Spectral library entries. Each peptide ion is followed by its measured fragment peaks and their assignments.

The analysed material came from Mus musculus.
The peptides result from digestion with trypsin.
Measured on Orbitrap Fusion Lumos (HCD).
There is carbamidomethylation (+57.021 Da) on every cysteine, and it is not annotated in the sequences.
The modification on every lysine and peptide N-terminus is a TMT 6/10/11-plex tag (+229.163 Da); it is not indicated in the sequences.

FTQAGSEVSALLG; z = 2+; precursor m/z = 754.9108
102.055	28	E immonium
120.081	49	F immonium
159.092	33	?
169.097	66	?
175.119	41	?
178.309	94	?
183.113	28	?
189.123	51	y2
199.071	131	int. SE-H2O
199.107	39	?
199.180	77	?
201.123	47	?
211.107	44	?
212.103	31	?
217.082	73	int. SE
227.139	35	?
230.170	225	cleaved tag
240.134	27	?
248.180	42	?
255.134	37	?
256.093	41	?
272.160	35	int. SAL
280.129	90	?
294.671	49	?
298.140	49	?
303.676	32	?
327.130	30	?
339.195	181	?
367.705	86	?
376.275	85	?
377.238	82	b1
385.172	36	?
388.218	32	?
402.216	112	?
411.221	95	?
452.740	43	?
466.737	309	?
478.286	107	b2
493.269	41	?
495.313	29	?
502.275	36	?
541.777	51	?
550.782	72	?
568.793	49	?
572.325	112	?
588.335	39	b3-H2O
606.345	427	b3
649.387	61	a4
677.381	388	b4
734.403	597	b5
793.440	101	a6
803.424	289	b6-H2O
821.376	27	?
821.435	542	b6
922.483	184	a7
932.463	92	b7-H2O
950.477	999	b7
1021.549	29	a8
1049.546	151	b8
1118.567	217	b9-H2O
1136.577	145	b9
1179.622	33	a10
1189.607	85	b10-H2O
1207.615	120	b10
Confidence: 0.99